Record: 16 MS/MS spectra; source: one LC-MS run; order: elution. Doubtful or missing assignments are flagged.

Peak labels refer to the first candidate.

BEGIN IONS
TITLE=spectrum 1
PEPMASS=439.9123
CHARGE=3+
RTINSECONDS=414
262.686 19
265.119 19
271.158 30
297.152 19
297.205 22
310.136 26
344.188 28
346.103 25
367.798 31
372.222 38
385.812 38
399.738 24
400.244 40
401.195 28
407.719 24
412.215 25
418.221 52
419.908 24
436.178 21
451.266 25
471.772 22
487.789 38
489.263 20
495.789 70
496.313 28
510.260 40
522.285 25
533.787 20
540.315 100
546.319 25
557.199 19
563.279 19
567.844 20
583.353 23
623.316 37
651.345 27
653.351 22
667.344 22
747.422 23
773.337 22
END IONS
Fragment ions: {"540.315": "y5", "495.789": "y9 2+", "372.222": "y3", "651.345": "y6-NH3", "310.136": "b3-H2O", "546.319": "y10 2+", "451.266": "int(PPKQ)"}
Peptide: EPTPPKQPAQPK
Probability: 85%
Backbone bonds with an ion: 4 of 11; Protein: Prosaposin (Psap, Q61207); Location: 414-425

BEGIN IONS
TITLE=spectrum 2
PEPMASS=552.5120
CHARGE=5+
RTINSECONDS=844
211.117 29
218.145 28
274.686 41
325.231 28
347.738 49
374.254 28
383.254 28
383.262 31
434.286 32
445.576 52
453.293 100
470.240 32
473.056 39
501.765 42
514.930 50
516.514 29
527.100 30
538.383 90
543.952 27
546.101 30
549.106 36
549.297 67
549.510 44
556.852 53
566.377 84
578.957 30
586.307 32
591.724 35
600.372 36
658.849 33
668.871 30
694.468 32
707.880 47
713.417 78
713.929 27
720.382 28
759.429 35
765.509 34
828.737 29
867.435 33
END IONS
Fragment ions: none
Peptide: no reliable match

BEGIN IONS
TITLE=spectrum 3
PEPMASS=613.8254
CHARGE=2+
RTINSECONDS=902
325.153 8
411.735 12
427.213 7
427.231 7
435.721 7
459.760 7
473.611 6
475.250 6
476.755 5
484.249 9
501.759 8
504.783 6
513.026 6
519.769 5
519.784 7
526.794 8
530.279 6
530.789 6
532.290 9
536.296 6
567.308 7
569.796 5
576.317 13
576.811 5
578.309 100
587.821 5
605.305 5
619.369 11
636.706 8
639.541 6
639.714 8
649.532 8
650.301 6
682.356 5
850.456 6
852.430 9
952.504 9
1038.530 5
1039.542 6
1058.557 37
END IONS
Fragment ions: {"578.309": "y12 2+", "1058.557": "y11", "576.317": "b12 2+", "567.308": "b12-H2O 2+", "536.296": "b6", "850.456": "b9", "1039.542": "b11 isotope", "1038.530": "b11", "519.769": "b11 2+", "569.796": "y12-NH3 2+"}
Peptide: APPGGRSNITSLG
Probability: 95%
Backbone bonds with an ion: 6 of 12; Protein: Dihydropyrimidinase-related protein 1 (Crmp1, P97427); Location: 560-572

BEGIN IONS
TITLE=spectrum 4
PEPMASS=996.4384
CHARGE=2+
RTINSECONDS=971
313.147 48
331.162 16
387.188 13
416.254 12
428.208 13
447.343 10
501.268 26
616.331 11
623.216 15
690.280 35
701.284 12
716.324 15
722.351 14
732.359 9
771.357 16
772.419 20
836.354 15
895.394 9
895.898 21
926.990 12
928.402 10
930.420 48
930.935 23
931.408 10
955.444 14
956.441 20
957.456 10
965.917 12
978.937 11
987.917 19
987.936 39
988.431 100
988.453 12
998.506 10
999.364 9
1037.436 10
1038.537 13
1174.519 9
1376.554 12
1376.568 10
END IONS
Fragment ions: {"930.420": "b17 2+", "987.936": "prec-NH3 2+", "690.280": "y6", "331.162": "b3", "955.444": "b9", "1376.554": "y12", "616.331": "b6", "1037.436": "y9", "895.394": "y16 2+"}
Peptide: TTQLTADSHPSYHTDGFN
Probability: 90%
Backbone bonds with an ion: 6 of 17; Protein: DnaJ homolog subfamily C member 5 (Dnajc5, P60904); Location: 181-198

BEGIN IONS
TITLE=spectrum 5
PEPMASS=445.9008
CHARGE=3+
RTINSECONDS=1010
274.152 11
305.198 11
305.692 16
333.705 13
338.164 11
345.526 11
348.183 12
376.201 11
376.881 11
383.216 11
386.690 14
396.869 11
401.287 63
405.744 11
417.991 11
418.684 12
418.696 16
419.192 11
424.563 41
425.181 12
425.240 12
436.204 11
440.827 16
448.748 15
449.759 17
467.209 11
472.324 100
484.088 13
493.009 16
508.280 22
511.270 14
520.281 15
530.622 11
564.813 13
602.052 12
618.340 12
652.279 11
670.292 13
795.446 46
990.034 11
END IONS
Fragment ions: {"511.270": "y9 2+", "564.813": "b10-H2O 2+"}
Peptide: EKGVFDVDKKNG
Probability: 35%

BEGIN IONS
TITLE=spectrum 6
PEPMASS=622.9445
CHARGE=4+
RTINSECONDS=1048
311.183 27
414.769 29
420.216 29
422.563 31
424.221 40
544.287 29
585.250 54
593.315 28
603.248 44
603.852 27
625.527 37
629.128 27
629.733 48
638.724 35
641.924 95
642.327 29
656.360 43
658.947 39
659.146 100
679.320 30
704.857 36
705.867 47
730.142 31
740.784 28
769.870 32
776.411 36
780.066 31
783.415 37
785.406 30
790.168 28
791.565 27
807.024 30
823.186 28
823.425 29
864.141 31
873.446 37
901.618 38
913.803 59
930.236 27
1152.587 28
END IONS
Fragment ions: none
Peptide: no reliable match

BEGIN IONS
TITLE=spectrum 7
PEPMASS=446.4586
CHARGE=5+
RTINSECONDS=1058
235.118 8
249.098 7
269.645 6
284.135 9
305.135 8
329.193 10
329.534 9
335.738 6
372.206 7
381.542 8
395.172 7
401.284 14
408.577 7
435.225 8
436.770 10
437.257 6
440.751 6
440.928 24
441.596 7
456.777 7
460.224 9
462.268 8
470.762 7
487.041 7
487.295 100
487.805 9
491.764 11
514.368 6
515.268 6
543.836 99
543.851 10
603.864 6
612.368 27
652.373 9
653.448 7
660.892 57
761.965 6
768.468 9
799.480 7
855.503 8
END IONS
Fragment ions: {"487.295": "y8 2+", "543.836": "y9 2+", "660.892": "y11 2+", "612.368": "y10 2+", "440.928": "y11 3+", "401.284": "y3", "436.770": "y7 2+", "652.373": "y11-NH3 2+", "768.468": "y6-NH3", "381.542": "b10 3+", "855.503": "y7-NH3", "235.118": "int(PH)", "395.172": "b3", "408.577": "y10 3+", "249.098": "b2-H2O", "653.448": "y5-NH3", "514.368": "y4", "335.738": "y5 2+"}
Peptide: [Acetyl]-SHQGKKSIPHITSDRLLIR
Probability: 99%
Backbone bonds with an ion: 9 of 18; Protein: Dihydropyrimidinase-related protein 1 (Crmp1, P97427); Location: 2-20

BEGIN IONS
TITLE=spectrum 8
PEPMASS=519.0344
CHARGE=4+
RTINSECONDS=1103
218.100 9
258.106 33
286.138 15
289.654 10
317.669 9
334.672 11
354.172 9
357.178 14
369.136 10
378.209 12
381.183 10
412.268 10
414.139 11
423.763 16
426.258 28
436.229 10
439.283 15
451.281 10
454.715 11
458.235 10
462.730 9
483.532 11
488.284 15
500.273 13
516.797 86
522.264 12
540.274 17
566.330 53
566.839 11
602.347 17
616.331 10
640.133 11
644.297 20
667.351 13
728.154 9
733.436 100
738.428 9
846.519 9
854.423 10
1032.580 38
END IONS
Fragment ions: {"733.436": "y6", "516.797": "y9 2+", "566.330": "y10 2+", "1032.580": "y9", "258.106": "int(GEA)", "540.274": "b6-NH3", "423.763": "y7 2+", "286.138": "int(VGE)", "488.284": "y8 2+", "357.178": "int(GEAV)", "667.351": "b7-H2O", "334.672": "b7-NH3 2+", "462.730": "b10-H2O 2+", "846.519": "y7"}
Peptide: QVKGGSQGEAVGELPRGKLY
Probability: 90%
Backbone bonds with an ion: 5 of 19; Protein: 2',3'-cyclic-nucleotide 3'-phosphodiesterase (Cnp, P16330); Location: 353-372

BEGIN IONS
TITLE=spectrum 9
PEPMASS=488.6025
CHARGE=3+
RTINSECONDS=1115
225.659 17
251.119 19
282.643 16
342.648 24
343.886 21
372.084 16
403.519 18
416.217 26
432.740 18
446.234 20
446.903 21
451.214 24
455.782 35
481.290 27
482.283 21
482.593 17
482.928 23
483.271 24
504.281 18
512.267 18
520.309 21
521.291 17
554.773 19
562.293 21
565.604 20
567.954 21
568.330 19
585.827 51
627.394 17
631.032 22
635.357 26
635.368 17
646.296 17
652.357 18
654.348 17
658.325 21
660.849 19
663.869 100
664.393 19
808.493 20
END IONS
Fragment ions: {"663.869": "y12 2+", "585.827": "y10 2+", "455.782": "y8 2+", "635.357": "y11 2+", "482.928": "prec-NH3 3+", "482.283": "y4-NH3", "520.309": "y9 2+", "482.593": "prec-H2O 3+"}
Peptide: HGVMEQLGIARPR
Probability: 90%
Backbone bonds with an ion: 5 of 12; Protein: Neuroendocrine protein 7B2 (Scg5, P12961); Location: 45-57

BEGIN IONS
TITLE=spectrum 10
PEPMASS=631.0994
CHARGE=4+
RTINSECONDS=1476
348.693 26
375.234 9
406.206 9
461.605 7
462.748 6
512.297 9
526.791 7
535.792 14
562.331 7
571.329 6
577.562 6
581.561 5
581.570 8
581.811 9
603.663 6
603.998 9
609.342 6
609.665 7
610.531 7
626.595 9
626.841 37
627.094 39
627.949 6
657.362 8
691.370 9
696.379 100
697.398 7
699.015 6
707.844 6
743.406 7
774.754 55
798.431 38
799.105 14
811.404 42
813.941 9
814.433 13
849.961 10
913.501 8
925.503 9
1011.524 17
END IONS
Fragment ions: {"696.379": "y6", "774.754": "y21 3+", "811.404": "y7", "798.431": "y22 3+", "626.841": "y11 2+", "348.693": "y6 2+", "1011.524": "y9", "375.234": "y3", "626.595": "prec-H2O 4+", "512.297": "y4", "406.206": "y7 2+", "913.501": "b17 2+", "461.605": "b13 3+", "609.342": "b17 3+", "462.748": "y8 2+"}
Peptide: KAPSGRMSVLKNLQSLDPSHRIS
Probability: 90%
Backbone bonds with an ion: 10 of 22; Protein: Cholecystokinin (Cck, P09240); Location: 71-93

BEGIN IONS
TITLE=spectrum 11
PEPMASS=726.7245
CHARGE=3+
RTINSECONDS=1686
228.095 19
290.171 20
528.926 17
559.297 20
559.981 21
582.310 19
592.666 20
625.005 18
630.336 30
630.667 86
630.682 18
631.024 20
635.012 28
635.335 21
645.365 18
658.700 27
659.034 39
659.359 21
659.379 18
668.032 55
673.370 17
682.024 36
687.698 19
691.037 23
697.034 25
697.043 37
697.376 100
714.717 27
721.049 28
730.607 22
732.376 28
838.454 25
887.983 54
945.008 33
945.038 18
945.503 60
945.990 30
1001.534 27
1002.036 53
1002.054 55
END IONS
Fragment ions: {"945.503": "b17 2+ isotope", "1002.036": "y18-NH3 2+", "945.008": "b17 2+", "721.049": "prec-NH3 3+", "1001.534": "b18 2+", "290.171": "y3", "228.095": "b3-H2O"}
Peptide: ASSFKGNTQIYKHVIVDLSA
Probability: 60%

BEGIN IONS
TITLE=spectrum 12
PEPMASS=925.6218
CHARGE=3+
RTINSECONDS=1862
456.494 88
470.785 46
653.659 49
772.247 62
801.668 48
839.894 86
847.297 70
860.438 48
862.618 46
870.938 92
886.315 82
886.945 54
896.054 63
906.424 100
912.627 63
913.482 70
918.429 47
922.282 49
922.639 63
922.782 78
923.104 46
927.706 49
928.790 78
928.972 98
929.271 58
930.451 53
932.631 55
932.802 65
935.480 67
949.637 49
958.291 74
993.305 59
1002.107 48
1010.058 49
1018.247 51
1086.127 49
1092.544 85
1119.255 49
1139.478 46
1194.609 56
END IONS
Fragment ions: none
Peptide: unidentified

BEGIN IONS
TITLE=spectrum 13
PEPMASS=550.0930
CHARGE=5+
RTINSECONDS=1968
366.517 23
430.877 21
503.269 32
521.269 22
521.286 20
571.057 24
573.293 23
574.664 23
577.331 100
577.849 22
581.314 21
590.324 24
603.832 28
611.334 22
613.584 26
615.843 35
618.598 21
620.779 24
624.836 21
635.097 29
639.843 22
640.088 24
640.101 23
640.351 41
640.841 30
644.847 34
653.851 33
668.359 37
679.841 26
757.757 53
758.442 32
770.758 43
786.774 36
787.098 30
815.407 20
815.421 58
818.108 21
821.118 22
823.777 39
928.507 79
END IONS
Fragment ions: {"577.331": "y9 2+", "928.507": "y7", "815.421": "y6", "757.757": "y18 3+", "668.359": "y5", "786.774": "y19 3+", "521.286": "y4"}
Peptide: [Acetyl]-MNTSFTRKSHTFLPKLFFRKMS
Probability: 90%
Backbone bonds with an ion: 7 of 21; Protein: 2',3'-cyclic-nucleotide 3'-phosphodiesterase (Cnp, P16330); Location: 1-22

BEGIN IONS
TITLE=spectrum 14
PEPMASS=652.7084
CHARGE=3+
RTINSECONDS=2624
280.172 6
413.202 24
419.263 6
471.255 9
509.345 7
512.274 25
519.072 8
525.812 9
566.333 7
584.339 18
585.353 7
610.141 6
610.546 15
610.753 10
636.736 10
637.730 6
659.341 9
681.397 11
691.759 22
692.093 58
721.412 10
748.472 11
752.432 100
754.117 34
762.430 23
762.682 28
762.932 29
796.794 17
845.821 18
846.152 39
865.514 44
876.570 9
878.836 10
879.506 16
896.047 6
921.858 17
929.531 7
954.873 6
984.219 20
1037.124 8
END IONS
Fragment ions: {"752.432": "b8", "865.514": "b9", "762.430": "y7"}
Peptide: GSRAPLGLLLICLCLPGLF
Probability: 60%

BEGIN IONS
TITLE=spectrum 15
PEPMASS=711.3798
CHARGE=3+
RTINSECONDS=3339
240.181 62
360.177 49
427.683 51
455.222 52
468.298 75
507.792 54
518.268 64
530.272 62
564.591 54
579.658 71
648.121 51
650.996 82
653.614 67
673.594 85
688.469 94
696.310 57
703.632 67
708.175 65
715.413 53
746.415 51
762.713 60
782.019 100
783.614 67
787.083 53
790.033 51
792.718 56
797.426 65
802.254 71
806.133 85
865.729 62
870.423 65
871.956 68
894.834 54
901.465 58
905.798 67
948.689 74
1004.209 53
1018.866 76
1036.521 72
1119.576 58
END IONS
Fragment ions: {"901.465": "y9", "507.792": "y10 2+"}
Peptide: LATLESVFQELGKLTGPSNQ
Probability: 60%

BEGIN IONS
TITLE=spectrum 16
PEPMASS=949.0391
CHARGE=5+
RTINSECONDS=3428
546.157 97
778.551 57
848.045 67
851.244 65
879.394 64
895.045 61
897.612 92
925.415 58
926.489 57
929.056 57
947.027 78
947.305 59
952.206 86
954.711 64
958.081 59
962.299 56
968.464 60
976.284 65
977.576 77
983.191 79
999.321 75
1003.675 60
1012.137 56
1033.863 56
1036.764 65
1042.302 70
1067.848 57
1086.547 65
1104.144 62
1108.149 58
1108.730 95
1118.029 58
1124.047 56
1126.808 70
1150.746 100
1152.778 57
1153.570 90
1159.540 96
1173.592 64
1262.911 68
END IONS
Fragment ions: none
Peptide: no reliable match

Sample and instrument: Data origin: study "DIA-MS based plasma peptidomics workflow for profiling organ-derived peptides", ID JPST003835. The sample under study is from Mus musculus. The sample: material: hippocampus; extract: endogenous peptide extract. Take into account that no protease digestion was applied to these peptides. Instrument used: timsTOF HT.